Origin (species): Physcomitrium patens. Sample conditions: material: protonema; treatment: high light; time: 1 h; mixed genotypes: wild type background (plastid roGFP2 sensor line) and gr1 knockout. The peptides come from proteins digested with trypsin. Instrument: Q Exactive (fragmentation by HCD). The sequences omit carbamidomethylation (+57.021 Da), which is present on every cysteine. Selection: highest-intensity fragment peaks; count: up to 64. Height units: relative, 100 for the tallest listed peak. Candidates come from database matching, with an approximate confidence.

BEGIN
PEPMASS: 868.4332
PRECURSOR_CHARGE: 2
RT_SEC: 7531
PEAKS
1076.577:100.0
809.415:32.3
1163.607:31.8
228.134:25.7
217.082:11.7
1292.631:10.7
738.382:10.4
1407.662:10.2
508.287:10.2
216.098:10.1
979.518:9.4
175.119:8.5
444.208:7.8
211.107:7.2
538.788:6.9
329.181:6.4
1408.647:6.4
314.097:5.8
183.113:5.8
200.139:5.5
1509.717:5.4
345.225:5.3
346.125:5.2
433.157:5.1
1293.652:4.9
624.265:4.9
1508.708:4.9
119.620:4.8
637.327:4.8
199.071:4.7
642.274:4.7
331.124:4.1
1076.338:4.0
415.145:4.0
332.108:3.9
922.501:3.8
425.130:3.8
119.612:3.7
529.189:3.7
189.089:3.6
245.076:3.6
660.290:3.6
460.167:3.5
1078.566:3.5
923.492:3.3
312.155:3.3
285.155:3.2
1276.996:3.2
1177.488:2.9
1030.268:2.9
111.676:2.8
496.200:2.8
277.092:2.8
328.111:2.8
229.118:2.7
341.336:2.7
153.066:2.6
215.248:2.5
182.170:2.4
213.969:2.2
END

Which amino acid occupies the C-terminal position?
Arginine, symbol R.

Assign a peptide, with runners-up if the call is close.
LNTDESPGIATEYGIR (very high, 99%)

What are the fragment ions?
175.119 y1; 345.225 y3; 508.287 y4; 637.327 y5; 738.382 y6; 809.415 y7; 922.501 y8; 979.518 y9; 1076.577 y10; 538.788 y10^2; 1163.607 y11; 1292.631 y12; 1407.662 y13; 1508.708 y14; 228.134 b2; 329.181 b3; 444.208 b4; 660.290 b6; 211.107 b2-17; 312.155 b3-17; 642.274 b6-18; 200.139 a2; 189.089 internal-TD-28; 199.071 internal-TD-18; 216.098 internal-NT; 217.082 internal-TD; 245.076 internal-DE; 314.097 internal-DES-18; 328.111 internal-TDE-18; 331.124 internal-NTD; 332.108 internal-DES; 346.125 internal-TDE; 433.157 internal-TDES; 460.167 internal-NTDE; 1509.717 y14 isotope

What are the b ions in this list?
b2, b3, b4 and b6.

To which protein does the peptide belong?
Thioredoxin domain-containing protein (LOC112277313, A0A7I4FI41), residues 140 to 155; it is shared, with other genes numbering 3.

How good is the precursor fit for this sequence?
Taking 868.4285 as the calculated m/z, the error equals +5.4 ppm.